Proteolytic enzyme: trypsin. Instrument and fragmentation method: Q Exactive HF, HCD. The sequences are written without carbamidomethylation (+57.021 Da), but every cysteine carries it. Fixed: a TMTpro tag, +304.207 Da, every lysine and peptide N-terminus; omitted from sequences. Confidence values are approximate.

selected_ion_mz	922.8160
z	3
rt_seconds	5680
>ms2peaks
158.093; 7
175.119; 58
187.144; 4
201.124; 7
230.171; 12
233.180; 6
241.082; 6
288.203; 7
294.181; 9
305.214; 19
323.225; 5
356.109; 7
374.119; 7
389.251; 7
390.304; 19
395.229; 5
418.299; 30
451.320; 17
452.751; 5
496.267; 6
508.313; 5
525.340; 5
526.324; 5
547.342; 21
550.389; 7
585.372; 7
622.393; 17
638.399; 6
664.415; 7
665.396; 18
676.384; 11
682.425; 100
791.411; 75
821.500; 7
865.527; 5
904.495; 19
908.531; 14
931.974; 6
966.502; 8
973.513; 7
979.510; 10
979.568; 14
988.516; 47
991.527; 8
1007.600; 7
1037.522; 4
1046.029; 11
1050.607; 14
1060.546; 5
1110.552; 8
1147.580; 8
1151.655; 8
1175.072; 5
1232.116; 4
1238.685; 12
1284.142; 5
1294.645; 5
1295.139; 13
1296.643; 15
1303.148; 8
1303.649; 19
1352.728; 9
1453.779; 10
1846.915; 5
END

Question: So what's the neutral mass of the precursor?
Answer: 2765.426 Da, where the mass equals 3 times (m/z − 1.00728).

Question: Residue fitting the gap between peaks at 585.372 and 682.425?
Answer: The separation is 97.053, consistent with proline (P) at residue mass 97.053.

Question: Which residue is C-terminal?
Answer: R = arginine.

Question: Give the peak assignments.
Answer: y1-NH3 158.093; y1 175.119; IS internal 201.124; y2 288.203; PPV internal 294.181; tag ion 305.214; EED-H2O internal 356.109; EED internal 374.119; y3 389.251; a1 390.304; PPVT internal 395.229; b1 418.299; PPVTL internal 508.313; b2 547.342; y5 585.372; y6-H2O 664.415; y6-NH3 665.396; b3 676.384; y6 682.425; b4 791.411; y7-NH3 821.500; b5 904.495; y8-NH3 908.531; y18++ 931.974; b6-H2O 973.513; y19-H2O++ 979.510; y9-NH3 979.568; y19++ 988.516; b6 991.527; y20-NH3++ 1037.522; y20++ 1046.029; y10-NH3 1050.607; b7-H2O 1060.546; y21++ 1110.552; b8-H2O 1147.580; y11-NH3 1151.655; y22++ 1175.072; y12-NH3 1238.685; b9 1296.643; y13-NH3 1352.728; y14-NH3 1453.779

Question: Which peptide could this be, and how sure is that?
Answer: LEEDISSSMTNSTAASRPPVTLR, high